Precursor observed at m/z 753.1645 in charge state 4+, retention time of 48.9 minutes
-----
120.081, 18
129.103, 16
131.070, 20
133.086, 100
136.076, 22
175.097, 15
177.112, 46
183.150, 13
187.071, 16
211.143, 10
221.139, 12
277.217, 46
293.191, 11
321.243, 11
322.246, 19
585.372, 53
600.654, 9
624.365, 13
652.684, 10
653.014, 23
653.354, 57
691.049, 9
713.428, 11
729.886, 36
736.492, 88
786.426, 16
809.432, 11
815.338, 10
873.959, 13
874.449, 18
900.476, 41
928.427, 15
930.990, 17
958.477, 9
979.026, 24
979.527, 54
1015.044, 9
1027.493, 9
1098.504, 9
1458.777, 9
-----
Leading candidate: SHFNEEALVELSTSIKELGVIQPITVR
Conf.: about even
Could also be: n/a
Observed mass: 3008.629 Da
Identified fragments: 120.081 [F immonium] | 293.191 [y5^2] | 585.372 [y5] | 713.428 [y6] | 815.338 [b7] | 928.427 [b8] | 1027.493 [b9]

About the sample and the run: Species listed for the study: Cellulophaga lytica and Pseudosulfitobacter pseudonitzschiae. Recorded for this sample: material: cells from agar colonies; medium: RMAR agar (1.2% agar). The proteins underwent trypsin digestion. How were the spectra acquired? On Orbitrap Exploris 480, using HCD.